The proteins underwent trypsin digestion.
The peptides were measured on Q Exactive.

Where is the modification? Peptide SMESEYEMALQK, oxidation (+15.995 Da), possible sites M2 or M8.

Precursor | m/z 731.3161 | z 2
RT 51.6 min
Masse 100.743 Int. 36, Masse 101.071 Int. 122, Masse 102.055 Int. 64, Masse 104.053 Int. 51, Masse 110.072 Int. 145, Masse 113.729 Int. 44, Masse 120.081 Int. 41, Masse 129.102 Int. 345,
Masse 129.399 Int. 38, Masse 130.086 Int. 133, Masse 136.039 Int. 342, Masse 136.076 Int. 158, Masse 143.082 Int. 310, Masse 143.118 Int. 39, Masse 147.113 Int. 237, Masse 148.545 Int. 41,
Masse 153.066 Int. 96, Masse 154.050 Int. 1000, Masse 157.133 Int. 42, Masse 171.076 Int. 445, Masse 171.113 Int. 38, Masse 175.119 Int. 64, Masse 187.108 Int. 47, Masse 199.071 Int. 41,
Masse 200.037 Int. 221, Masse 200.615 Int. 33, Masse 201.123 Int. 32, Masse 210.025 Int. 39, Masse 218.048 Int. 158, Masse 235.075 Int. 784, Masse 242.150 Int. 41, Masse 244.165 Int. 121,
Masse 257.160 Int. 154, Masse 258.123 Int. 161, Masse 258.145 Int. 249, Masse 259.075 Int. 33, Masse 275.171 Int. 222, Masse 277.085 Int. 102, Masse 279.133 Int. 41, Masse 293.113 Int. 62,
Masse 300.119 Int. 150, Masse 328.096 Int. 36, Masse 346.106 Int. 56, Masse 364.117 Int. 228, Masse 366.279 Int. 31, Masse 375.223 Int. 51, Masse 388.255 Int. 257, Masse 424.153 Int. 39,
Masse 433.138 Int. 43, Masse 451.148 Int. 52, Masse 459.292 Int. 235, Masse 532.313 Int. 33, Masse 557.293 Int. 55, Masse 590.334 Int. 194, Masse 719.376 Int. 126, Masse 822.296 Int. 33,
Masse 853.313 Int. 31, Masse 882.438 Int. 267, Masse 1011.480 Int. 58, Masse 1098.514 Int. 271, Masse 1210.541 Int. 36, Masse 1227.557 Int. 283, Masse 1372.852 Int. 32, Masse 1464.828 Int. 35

Modification site M2, peptide SM(+15.99)ESEYEMALQK. M2 accounts for b2 at 235.075, y9 at 1098.514 and y10 at 1227.557, which M8 cannot do.

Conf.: 99%
Assigned peaks: 147.113 (y1), 275.171 (y2), 388.255 (y3), 459.292 (y4), 590.334 (y5), 719.376 (y6), 882.438 (y7), 1011.480 (y8), 1098.514 (y9), 1227.557 (y10), 235.075 (b2), 364.117 (b3), 451.148 (b4), 129.102 (y1-H2O), 130.086 (y1-NH3), 257.160 (y2-H2O), 258.145 (y2-NH3), 171.076 (b2-CH4SO), 300.119 (b3-CH4SO), 346.106 (b3-H2O), 433.138 (b4-H2O), 242.150 (internal LQ), 259.075 (internal M(+15.99)E-H2O), 277.085 (internal M(+15.99)E), 293.113 (internal EY), 424.153 (internal YEM), 101.071 (Imm-Q), 102.055 (Imm-E), 104.053 (Imm-M), 136.076 (Imm-Y)